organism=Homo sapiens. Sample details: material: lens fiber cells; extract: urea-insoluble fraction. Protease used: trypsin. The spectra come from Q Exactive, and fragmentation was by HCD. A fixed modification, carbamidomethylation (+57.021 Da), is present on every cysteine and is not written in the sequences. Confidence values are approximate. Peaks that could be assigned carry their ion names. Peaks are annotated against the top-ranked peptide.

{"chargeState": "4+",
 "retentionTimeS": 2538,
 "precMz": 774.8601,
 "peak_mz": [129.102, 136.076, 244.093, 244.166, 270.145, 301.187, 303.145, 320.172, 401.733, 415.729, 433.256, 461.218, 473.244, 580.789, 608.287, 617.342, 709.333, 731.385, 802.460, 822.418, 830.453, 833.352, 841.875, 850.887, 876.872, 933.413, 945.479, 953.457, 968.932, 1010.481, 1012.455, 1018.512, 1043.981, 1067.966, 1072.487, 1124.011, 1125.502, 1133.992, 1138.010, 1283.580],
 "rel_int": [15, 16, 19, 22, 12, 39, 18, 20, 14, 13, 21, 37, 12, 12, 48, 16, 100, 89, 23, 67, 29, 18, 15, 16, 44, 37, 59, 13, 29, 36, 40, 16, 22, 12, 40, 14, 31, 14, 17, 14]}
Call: no peptide assigned